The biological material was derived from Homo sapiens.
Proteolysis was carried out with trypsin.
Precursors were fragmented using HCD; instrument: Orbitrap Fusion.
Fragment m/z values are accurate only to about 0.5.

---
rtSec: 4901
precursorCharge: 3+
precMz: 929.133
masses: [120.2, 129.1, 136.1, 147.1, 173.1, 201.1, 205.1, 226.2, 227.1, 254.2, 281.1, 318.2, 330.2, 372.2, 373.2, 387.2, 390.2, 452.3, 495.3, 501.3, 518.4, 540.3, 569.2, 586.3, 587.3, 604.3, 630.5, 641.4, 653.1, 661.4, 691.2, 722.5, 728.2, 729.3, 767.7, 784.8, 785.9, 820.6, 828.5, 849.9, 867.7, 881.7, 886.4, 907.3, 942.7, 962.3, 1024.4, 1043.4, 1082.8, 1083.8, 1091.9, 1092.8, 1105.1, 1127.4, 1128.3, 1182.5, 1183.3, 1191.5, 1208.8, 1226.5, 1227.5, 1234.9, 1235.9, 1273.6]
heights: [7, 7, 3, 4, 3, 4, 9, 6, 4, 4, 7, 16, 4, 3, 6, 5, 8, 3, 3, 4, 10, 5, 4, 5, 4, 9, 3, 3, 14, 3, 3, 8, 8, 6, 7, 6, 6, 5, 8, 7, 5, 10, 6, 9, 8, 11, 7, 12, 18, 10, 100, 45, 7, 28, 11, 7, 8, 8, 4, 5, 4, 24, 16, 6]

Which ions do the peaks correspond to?
120.2 a_1, 129.1 y_1-H2O, 147.1 y_1, 205.1 b_2, 318.2 b_3, 373.2 y_3, 387.2 b_4-H2O, 604.3 b_6, 630.5 y_5, 828.5 y_7, 1043.4 y_18++, 1082.8 y_19-H2O++, 1091.9 y_19++, 1127.4 y_20++, 1234.9 y_22++

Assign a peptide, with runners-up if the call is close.
M(ox)GLSQAPPVSWNGERESDVVQELLK (98%)